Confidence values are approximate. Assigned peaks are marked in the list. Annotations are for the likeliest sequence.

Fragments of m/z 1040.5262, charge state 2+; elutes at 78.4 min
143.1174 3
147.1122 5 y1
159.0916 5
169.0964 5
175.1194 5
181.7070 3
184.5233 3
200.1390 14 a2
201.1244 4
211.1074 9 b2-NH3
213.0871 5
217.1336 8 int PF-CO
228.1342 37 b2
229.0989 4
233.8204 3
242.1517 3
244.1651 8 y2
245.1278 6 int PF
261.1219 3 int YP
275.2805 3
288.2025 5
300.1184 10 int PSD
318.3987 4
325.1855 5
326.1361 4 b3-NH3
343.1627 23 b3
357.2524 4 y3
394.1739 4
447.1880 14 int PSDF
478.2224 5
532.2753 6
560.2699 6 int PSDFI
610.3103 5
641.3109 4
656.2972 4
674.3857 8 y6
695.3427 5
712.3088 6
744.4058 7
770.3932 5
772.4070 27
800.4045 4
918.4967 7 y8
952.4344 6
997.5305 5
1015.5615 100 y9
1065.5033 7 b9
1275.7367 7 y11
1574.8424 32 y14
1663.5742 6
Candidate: NLDYPSDFIPPFGPYLPK, 99%
Modified residues: none
Chemical formula: C102H142N20O27
Error: +1.2 ppm
Share of listed intensity explained: 67%
Source protein: Uncharacterized protein LOC103517768 (LOC103517768, A0A1S4ELL7)
Taxon: Diaphorina citri
Neutral mass: 2079.038 Da
Stretches of unproven order: N1-L2, P5-D7, F8-I9, P11-F12, G13-Y15

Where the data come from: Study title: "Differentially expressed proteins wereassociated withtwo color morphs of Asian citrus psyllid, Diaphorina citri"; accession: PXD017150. Species of origin: Diaphorina citri. Whole psyllids cryoground, TCA/acetone precipitation, urea/TEAB resuspension, DTT reduction, MMTS alkylation, trypsin digestion, MCX SPE cleanup; LC-MS/MS on a Q Exactive. The proteins underwent trypsin digestion. The mass spectrometer was Q Exactive.